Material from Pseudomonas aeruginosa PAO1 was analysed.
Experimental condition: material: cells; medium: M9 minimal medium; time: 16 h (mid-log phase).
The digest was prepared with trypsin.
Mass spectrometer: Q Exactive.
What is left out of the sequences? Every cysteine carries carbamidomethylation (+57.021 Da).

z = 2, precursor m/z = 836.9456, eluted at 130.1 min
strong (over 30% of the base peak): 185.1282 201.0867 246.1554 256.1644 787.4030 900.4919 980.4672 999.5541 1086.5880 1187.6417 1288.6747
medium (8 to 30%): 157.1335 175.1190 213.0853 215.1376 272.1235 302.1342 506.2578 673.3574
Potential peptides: {"LAAETTSVLNAAVADAR": "99%"}
Chemical formula: C70H121N21O26; Theoretical neutral mass: 1671.8792 Da; Error: -1.5 ppm; Intensity explained: 90%; Protein match: DUF541 domain-containing protein (PA4495, Q9HVS6); Species: Pseudomonas aeruginosa; Order not fixed by the main ion series: L1-A2, A11-D15
Identified fragments: a2 at 157.1335, y1 at 175.1190, b2 at 185.1282, int(AE) at 201.0867, y2 at 246.1554, b3 at 256.1644, int(AAE) at 272.1235, int(AET) at 302.1342, y7 at 673.3574, y8 at 787.4030, y9 at 900.4919, y10 at 999.5541, y11 at 1086.5880, y12 at 1187.6417, y13 at 1288.6747